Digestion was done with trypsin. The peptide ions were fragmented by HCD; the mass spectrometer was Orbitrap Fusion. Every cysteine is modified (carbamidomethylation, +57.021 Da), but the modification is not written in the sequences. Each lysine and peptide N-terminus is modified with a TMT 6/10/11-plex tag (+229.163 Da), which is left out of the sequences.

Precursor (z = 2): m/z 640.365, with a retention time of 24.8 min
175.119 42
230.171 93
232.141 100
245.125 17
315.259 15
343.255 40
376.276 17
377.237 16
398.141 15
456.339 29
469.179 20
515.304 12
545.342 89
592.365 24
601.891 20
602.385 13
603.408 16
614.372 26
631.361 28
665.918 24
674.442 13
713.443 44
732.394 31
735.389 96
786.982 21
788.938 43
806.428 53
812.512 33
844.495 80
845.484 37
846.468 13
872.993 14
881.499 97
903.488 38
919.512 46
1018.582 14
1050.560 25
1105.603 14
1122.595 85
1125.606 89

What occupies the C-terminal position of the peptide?
Residue: arginine (R).

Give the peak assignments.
{"175.119": "y1", "230.171": "tag ion", "245.125": "y2-NH3", "377.237": "b1", "545.342": "y5", "631.361": "precursor-H2O^2", "735.389": "b5", "806.428": "b6", "846.468": "y8", "903.488": "y9", "919.512": "b7", "1018.582": "b8", "1105.603": "b9"}

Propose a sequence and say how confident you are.
FGSVDALVSR
Confidence in the match: 99%

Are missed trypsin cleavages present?
Missed cleavages: none.

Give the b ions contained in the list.
b1, b5, b6, b7, b8 and b9.

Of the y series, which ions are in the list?
y1, y5, y8 and y9.